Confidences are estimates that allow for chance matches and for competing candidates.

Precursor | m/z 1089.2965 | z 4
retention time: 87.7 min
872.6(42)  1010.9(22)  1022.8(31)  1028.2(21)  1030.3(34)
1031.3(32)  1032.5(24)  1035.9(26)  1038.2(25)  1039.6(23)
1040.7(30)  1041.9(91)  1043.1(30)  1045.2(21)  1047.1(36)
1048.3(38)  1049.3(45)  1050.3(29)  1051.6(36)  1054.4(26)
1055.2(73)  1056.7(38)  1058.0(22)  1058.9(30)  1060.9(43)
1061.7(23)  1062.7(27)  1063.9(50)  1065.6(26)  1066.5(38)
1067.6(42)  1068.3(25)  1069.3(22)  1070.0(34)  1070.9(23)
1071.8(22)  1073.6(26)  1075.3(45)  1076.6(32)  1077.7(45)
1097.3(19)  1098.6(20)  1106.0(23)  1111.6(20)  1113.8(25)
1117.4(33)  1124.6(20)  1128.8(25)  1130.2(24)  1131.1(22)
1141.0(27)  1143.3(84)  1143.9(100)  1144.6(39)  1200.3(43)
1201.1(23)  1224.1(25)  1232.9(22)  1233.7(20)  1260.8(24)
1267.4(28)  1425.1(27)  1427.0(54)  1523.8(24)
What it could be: none found

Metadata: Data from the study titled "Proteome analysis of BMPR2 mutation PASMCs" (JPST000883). Species of origin: Mus musculus. Sample details: material: pulmonary artery smooth muscle cells; genotype: BMPR2 mutant, PERK conditional knockout; treatment: hypoxia. Digest: trypsin. Instrument | Orbitrap Fusion ETD. The fragment scans are low resolution (about ±0.5 m/z).